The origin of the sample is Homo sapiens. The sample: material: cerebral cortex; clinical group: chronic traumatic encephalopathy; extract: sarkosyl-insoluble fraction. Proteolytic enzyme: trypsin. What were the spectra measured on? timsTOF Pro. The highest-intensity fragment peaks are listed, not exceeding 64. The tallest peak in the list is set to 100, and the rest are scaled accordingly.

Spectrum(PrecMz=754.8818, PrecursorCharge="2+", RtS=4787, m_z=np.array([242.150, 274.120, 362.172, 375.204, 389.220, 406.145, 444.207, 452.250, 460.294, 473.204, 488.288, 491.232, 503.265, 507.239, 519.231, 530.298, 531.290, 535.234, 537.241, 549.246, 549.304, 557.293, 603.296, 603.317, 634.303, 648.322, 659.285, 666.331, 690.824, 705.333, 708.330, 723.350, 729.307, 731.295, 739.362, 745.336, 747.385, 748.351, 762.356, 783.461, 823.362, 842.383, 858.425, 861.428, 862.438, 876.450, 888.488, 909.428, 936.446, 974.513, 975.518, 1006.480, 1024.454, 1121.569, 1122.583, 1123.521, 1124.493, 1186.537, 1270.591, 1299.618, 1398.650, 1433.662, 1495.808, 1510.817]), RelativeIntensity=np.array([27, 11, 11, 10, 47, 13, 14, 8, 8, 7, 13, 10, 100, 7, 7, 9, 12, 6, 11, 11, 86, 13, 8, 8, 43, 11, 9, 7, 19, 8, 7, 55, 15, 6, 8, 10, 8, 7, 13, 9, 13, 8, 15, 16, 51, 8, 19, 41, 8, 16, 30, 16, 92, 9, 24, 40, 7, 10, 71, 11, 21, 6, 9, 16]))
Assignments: 375.204 int(FLN) | 488.288 int(FLNL) | 503.265 y4 | 507.239 a5 | 535.234 b5 | 549.246 int(C(pam)FLN) | 634.303 y5 | 705.333 y12^2 | 745.336 b7-NH3 | 747.385 y6 | 762.356 b7 | 861.428 y7 | 974.513 y8 | 1006.480 b9
ID: VGGC(pam)FLNLMPQMK (0.99)
PTMs: propionamide on C4; Chemical formula: C66H109N17O17S3; Intensity explained: 22%; Backbone bonds with an ion: 6 of 12; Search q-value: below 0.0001; Protein: Rho guanine nucleotide exchange factor 7 (ARHGEF7, Q14155); Residues: 346-358; Taxon: Homo sapiens; Precursor neutral mass: 1507.749 Da; Residues the ladder does not order: G2-F5, P10-K13